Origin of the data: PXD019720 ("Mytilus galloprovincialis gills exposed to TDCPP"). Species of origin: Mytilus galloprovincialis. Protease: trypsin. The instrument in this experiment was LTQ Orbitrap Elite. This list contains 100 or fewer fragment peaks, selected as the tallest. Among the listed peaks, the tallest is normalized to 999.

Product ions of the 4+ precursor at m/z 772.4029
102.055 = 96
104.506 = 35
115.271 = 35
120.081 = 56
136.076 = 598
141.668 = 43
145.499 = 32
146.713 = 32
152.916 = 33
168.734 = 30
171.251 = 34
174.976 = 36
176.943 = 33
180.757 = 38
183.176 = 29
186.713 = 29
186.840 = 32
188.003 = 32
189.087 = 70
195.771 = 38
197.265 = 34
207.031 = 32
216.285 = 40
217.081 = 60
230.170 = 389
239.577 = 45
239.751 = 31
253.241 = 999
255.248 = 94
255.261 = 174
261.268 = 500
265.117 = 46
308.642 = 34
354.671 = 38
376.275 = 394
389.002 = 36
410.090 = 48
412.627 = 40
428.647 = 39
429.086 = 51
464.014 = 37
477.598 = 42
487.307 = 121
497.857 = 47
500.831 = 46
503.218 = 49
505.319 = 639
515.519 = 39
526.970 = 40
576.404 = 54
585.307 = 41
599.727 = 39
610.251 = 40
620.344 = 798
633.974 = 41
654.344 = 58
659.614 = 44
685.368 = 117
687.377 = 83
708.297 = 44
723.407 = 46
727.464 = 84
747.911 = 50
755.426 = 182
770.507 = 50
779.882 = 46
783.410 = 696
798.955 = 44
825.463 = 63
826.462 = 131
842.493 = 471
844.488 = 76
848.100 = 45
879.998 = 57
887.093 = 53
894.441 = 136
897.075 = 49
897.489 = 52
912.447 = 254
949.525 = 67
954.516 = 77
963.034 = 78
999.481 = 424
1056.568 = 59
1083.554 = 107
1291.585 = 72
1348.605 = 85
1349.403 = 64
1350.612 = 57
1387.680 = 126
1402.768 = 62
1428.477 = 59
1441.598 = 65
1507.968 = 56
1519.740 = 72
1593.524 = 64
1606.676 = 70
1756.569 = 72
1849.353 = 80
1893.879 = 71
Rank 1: (+229.16)-LIRDDPNK(+229.16)ADAAGEYSEYDEK(+229.16) [very high, 99%]
Molecular formula: C126[13C]12H215N30[15N]3O46; Matched intensity: 52%; Bonds covered: 12 of 20; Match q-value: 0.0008; Taxon: Mytilus galloprovincialis; Residues the ladder does not order: L1-D4, P6-D10
Explained peaks: y1 (376.275) | y2 (505.319) | y3 (620.344) | y4 (783.410) | y5 (912.447) | y6 (999.481) | y8 (1291.585) | y9 (1348.605) | b4 (727.464) | b5 (842.493) | b10++ (798.955) | b14++ (963.034) | y2-H2O (487.307) | y5-H2O (894.441) | b5-NH3 (825.463) | b14-NH3++ (954.516) | int SE-CO (189.087) | int SE (217.081) | int PNK(+229.16)AD (755.426) | int PNK(+229.16)ADA (826.462) | imm. E (102.055) | imm. Y (136.076) | cleaved tag (230.170)